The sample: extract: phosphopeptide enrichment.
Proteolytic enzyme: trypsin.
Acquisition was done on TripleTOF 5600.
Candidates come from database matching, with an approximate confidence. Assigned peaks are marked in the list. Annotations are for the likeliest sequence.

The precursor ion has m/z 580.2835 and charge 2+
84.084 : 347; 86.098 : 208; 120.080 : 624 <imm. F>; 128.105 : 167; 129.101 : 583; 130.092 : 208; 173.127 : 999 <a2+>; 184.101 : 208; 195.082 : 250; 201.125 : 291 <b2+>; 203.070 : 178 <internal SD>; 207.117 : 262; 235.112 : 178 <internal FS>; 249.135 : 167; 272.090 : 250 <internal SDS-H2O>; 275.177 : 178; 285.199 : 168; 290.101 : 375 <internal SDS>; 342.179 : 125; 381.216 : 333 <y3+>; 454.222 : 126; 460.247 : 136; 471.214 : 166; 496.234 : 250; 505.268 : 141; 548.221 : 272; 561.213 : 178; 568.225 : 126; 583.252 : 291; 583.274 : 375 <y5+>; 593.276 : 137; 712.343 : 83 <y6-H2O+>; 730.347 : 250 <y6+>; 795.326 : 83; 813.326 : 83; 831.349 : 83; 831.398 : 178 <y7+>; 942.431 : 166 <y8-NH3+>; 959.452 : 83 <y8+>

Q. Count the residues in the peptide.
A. Residues: 10.

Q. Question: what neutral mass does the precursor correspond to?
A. 1158.552 Da, obtained as 2 × (m/z − 1.00728).

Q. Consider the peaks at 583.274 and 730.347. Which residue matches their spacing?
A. Observed 147.073, residue mass 147.068, matched to phenylalanine (F).

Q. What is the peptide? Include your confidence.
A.
* TVQTFSDSFK | confident, 99%

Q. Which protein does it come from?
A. Surfactin synthase subunit 1 (srfAA, P27206), residues 3538 to 3547.

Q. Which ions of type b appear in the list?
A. b2.